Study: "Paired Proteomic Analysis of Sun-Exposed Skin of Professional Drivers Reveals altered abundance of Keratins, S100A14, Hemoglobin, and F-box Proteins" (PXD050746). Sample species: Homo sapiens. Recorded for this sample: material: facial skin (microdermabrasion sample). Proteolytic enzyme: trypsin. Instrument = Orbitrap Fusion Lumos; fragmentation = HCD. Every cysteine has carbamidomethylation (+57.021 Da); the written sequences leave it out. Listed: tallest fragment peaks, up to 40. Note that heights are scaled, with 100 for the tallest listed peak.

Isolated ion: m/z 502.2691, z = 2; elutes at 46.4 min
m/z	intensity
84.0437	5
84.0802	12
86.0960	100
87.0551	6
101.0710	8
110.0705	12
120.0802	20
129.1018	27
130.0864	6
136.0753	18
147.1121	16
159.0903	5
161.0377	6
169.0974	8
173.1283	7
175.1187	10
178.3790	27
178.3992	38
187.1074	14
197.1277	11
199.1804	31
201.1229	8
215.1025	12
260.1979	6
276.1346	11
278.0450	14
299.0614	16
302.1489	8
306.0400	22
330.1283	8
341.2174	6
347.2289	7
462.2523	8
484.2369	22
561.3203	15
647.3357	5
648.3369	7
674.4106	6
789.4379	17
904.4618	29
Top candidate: VDDLVDSLK
Posterior probability: 99%
Formula: C43H74N10O17 | Mass error: +0.3 ppm | Specificity: one end was not made by the enzyme | Order not shown by the fragments: none
Ion assignments: [(84.0802, "immonium K-NH3"), (86.0960, "immonium L/I"), (129.1018, "y1-H2O"), (130.0864, "y1-NH3"), (147.1121, "y1"), (187.1074, "a2"), (215.1025, "b2"), (260.1979, "y2"), (330.1283, "b3"), (347.2289, "y3"), (462.2523, "y4"), (561.3203, "y5"), (674.4106, "y6"), (789.4379, "y7"), (904.4618, "y8")]